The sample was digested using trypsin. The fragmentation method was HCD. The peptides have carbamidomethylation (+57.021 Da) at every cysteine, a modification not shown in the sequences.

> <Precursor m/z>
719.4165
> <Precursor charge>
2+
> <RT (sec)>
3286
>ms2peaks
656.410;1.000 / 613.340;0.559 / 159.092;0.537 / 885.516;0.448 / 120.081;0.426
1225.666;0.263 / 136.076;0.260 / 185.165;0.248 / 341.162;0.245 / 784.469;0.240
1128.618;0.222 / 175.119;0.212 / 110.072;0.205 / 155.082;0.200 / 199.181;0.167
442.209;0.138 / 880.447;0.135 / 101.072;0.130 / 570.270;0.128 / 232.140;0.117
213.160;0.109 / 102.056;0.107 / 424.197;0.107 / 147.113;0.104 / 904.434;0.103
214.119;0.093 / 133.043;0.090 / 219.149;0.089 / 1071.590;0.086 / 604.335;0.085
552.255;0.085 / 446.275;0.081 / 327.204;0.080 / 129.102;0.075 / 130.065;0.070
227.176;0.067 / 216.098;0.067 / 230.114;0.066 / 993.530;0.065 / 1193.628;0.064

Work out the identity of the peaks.
y6+ 656.410
y11++ 613.340
imm(W) 159.092
y8+ 885.516
y11+ 1225.666
a2+ 185.165
internal PGW 341.162
y7+ 784.469
y10+ 1128.618
y1+ 175.119
internal PG 155.082
internal PGWT 442.209
imm(Q) 101.072
internal PGWTQ 570.270
y2+ 232.140
b2+ 213.160
y9+ 1071.590
y11-H2O++ 604.335
y4+ 446.275
internal TQ 230.114

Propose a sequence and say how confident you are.
LVPGWTQPITIGR
P(correct): 99%